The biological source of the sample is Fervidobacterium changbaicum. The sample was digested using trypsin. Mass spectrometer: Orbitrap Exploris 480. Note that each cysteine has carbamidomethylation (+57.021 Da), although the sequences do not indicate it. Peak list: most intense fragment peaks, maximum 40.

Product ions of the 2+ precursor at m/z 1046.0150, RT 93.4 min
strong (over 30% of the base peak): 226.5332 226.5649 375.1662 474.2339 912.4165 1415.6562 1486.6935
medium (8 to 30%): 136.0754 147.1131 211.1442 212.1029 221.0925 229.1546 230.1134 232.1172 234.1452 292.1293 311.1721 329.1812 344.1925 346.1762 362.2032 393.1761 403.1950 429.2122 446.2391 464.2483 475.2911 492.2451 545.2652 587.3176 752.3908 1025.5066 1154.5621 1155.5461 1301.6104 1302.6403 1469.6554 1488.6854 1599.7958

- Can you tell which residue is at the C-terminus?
  K (lysine).

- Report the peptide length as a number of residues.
  A total of 18 residues.

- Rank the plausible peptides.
  YGATVIANFELCNYLQSK
Confidence in the match: firm

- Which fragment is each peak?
  1486.6935 is y12, 375.1662 is b4-H2O, 474.2339 is b5-H2O, 912.4165 is y7, 1415.6562 is y11, 136.0754 is imm(Y), 1599.7958 is y13, 1154.5621 is y9, 292.1293 is b3, 1025.5066 is y8, 221.0925 is b2, 1301.6104 is y10, 393.1761 is b4, 234.1452 is y2, 311.1721 is int. LQS-H2O, 464.2483 is a5, 446.2391 is int. IANF, 329.1812 is int. LQS, 362.2032 is y3, 492.2451 is b5, 752.3908 is y6, 475.2911 is y4, 212.1029 is int. GAT-H2O, 1469.6554 is y12-NH3, 230.1134 is int. GAT, 587.3176 is b6-H2O, 147.1131 is y1, 344.1925 is y3-H2O